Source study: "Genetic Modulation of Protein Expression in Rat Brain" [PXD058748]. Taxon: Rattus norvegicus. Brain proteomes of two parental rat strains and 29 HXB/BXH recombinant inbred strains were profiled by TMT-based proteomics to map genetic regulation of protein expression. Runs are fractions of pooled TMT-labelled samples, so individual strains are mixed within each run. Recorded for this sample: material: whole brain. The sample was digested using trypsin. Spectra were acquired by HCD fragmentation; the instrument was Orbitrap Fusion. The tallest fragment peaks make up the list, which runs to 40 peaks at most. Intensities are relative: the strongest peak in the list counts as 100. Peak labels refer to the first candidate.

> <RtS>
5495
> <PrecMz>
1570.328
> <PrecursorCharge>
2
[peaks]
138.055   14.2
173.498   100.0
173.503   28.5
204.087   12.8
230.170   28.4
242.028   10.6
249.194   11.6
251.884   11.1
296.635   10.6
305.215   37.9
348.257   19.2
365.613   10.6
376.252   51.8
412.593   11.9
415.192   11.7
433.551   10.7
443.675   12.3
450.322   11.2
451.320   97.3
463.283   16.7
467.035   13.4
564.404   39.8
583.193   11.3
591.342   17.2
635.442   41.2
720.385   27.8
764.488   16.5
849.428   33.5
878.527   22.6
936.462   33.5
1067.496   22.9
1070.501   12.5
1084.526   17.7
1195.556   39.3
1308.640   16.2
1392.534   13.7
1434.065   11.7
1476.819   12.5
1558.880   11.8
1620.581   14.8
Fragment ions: 451.320 y1 +K[+304.2071], 564.404 y2 +L, 635.442 y3 +A, 764.488 y4 +E, 878.527 y5 +N, 1476.819 y10, 376.252 b1 +[+304.2071]-A, 463.283 b2 +S, 591.342 b3 +Q, 720.385 b4 +E, 849.428 b5 +E, 936.462 b6 +S, 1067.496 b7 +M, 1195.556 b8 +Q, 1308.640 b9 +I, 348.257 a1, 305.215 whole tag
Candidate sequences:
- [+304.2071]-ASQEESMQIQVQDILEQNEALK[+304.2071], probability 0.99
Calculated mass: 3138.6364 Da
Explained intensity: 58%
Bond coverage: 15 of 21
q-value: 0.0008
Observed mass: 3138.641 Da